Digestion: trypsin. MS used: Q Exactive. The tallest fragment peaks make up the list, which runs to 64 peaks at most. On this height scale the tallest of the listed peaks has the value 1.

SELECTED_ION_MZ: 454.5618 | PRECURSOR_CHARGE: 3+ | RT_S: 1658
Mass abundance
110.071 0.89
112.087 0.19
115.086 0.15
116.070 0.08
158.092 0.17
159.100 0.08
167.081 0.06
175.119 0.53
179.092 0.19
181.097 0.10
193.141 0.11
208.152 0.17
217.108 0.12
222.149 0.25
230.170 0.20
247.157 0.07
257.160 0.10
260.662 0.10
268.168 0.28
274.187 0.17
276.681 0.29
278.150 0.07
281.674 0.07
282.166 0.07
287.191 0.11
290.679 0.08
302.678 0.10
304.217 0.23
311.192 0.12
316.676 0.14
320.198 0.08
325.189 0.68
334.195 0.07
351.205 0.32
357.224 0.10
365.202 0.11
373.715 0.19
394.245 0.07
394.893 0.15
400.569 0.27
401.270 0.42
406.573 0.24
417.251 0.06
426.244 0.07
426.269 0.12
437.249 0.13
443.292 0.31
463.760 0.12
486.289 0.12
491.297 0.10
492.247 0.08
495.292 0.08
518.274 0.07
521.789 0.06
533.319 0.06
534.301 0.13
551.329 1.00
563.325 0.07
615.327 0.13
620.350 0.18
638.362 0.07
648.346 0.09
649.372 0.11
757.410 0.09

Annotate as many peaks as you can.
y1 (175.119) | y2 (274.187) | y4 (518.274) | y5 (615.327) | b1 (287.191) | b2 (443.292) | b2(2+) (222.149) | b3(2+) (290.679) | y1-17 (158.092) | y2-17 (257.160) | y3-64 (357.224) | y5-64 (551.329) | b2-17 (426.269) | b3-17 (563.325) | b3-18(2+) (281.674) | b3-17(2+) (282.166) | b4-98 (649.372) | b4-98(2+) (325.189) | b5-98(2+) (373.715) | imm. H (110.071) | imm. R-17 (112.087) | tag ion (230.170)

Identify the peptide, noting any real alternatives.
1) (+229.16)-GRHS(+79.97)PPM(+15.99)VR - 99%

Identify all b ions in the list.
b1, b2 and b3.

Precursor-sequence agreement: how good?
Calculation gives m/z 454.5619, hence an error of -0.2 ppm.